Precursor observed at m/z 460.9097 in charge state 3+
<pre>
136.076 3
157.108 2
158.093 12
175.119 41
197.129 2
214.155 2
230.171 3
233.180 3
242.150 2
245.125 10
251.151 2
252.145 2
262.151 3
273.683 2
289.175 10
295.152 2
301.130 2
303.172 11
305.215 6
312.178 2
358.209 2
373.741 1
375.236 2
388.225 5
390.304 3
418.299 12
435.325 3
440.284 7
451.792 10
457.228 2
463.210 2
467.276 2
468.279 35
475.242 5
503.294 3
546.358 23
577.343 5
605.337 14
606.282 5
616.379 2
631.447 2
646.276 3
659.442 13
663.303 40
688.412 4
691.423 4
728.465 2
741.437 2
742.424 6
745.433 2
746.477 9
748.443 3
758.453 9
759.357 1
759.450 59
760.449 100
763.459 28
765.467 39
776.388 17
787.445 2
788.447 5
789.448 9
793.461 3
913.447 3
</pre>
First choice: (+304.21)-YHLGMYHR [0.99]
Modifications: a TMTpro tag on the N-terminus | Chemical formula: C57[13C]7H94N16[15N]2O14S | Calculated monoisotopic mass: 1379.7093 Da | Error: -1.5 ppm | Matched intensity: 35% | Bond coverage: 7 of 7 | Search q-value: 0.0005 | Taxon: Mus musculus | Observed mass: 1379.707 Da | Residues whose order the peaks leave open: none
Annotation:
- 175.119: y1
- 663.303: y5
- 468.279: b1
- 776.388: y6
- 605.337: b2
- 158.093: y1-NH3
- 303.172: b2 2+
- 440.284: a1
- 305.215: cleaved tag
- 388.225: b4 2+
- 606.282: y4
- 475.242: y3
- 577.343: a2
- 136.076: Y immonium
- 913.447: y7
- 646.276: y5-NH3
- 312.178: y2
- 457.228: y7 2+
- 295.152: y2-NH3
- 157.108: y1-H2O
- 759.357: y6-NH3

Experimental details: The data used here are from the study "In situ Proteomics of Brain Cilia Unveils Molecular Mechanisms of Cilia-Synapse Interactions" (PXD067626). Species: Mus musculus. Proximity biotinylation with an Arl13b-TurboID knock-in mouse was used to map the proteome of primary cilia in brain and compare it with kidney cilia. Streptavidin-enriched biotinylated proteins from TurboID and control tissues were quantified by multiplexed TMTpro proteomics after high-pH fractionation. The sample: extract: streptavidin-enriched biotinylated proteins; fraction: fraction 8. For digestion, trypsin was used. Fragmentation mode: HCD.